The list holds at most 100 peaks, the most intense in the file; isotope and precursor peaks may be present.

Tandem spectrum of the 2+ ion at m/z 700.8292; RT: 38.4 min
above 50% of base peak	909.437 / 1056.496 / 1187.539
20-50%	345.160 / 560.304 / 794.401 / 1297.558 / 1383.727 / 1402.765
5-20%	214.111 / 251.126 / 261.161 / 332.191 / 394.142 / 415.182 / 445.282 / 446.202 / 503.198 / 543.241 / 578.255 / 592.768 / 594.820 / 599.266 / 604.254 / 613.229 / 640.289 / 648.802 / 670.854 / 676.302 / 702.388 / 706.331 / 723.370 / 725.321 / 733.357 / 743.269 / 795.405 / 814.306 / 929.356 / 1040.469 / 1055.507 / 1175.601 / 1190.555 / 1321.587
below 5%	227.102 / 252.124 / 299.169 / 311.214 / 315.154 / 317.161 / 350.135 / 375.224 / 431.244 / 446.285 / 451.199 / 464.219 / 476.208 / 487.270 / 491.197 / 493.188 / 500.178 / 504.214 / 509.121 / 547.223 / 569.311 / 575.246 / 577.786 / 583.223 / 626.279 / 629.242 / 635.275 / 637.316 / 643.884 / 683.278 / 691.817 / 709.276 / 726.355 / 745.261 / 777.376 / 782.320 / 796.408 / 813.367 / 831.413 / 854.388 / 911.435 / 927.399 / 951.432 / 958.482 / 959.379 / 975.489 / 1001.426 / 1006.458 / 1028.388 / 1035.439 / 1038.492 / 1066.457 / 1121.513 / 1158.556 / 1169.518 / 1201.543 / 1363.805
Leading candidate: NVMFN[Deamidated]AYDIANK
Assignment confidence: 99%
Modified residues: deamidation on N5; Molecular formula: C62H93N15O20S; Theoretical neutral mass: 1399.6442 Da; Error: -0.3 ppm; Share of listed intensity explained: 49%; Bonds covered: 9 of 11; Protein: Susd and RagB outer membrane lipoprotein (SAMN05444388_10227, A0A1M5IBB6); Position in protein: 114-125; Taxon: Flavobacterium johnsoniae; Observed mass: 1399.644 Da; Order not shown by the fragments: N1-V2, N11-K12
Assigned peaks: y2 at 261.16, internal IAN at 299.17, a3 at 317.16, y3 at 332.19, b3 at 345.16, internal N[Deamidated]AY at 350.14, internal MFN[Deamidated] at 394.14, y4 at 445.28, y4 isotope at 446.29, y5 at 560.30, precursor-H2O++ at 691.82, y6-NH3 at 706.33, y6 at 723.37, y7-NH3 at 777.38, y7 at 794.40, y7 isotope at 795.41, y7 2nd isotope at 796.41, y8 at 909.44, y9-H2O at 1038.49, y9 at 1056.50, y10-H2O at 1169.52, y10 at 1187.54

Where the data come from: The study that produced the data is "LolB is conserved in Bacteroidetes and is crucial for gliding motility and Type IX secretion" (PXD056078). The sample under study is from Flavobacterium johnsoniae. Proteins were proteolysed with trypsin. Instrument = timsTOF Pro.